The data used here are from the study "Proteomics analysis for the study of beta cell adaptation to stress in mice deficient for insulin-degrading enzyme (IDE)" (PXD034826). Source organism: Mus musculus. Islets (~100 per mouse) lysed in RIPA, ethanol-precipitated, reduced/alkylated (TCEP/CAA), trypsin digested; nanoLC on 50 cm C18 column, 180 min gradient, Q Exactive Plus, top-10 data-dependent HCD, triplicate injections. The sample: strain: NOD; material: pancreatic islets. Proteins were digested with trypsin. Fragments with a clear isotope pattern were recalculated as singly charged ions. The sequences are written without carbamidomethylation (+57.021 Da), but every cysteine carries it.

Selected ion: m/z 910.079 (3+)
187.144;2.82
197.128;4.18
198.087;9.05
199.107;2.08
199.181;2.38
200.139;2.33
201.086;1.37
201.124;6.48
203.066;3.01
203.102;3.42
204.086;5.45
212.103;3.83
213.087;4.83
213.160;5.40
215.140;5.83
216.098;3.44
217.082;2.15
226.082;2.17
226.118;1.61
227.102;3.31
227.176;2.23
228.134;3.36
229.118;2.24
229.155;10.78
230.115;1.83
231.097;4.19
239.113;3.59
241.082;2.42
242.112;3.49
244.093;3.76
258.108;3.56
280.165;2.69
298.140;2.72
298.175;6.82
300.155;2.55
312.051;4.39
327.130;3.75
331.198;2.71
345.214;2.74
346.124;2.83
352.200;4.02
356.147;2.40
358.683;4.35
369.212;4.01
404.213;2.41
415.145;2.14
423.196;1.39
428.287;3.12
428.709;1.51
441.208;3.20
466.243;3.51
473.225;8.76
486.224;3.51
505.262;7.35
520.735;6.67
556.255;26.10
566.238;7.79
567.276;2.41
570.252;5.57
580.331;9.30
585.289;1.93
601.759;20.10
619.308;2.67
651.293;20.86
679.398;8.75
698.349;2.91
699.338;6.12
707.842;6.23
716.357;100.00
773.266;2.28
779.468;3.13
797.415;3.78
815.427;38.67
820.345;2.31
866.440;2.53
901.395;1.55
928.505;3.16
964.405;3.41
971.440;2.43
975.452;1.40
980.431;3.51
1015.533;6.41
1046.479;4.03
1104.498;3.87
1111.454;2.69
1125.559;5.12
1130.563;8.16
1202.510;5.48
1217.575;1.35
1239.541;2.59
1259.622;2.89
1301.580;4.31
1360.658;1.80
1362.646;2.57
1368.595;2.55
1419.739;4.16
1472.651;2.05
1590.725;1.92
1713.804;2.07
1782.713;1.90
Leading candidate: LTTASEGCSGFQETEDSIVPNTQEK
Confidence: 99%
Calculated mass: 2727.2181 Da | Explained intensity: 53% | Bonds covered: 15 of 24 | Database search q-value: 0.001 | Species: Mus musculus | Neutral mass: 2727.215 Da | Residues the ladder does not order: L1-T2, T3-C8, S9-G10, Q23-K25
Assignments: a2 187.144; b2-H2O 197.128; internal-NT-H2O 198.087; internal-SI 201.124; internal-DS 203.066; internal-TT 203.102; internal-PN 212.103; internal-ET-H2O 213.087; internal-IV 213.160; b2 215.140; internal-NT 216.098; internal-SE 217.082; internal-TQ 230.115; internal-ET 231.097; internal-QE 258.108; b3-H2O 298.175; internal-TED 346.124; y6++ 358.683; b4-H2O 369.212; y3 404.213; internal-PNTQ 441.208; y4 505.262; internal-PNTQE 570.252; b6-H2O 585.289; y5 619.308; y6-H2O 698.349; y6-NH3 699.338; y6 716.357; y7-H2O 797.415; y7 815.427; b8 820.345; y8 928.505; b10 964.405; y9 1015.533; b11 1111.454; y10 1130.563; b12 1239.541; y11 1259.622; y12 1360.658; b13 1368.595; y13-NH3 1472.651; b17-H2O 1782.713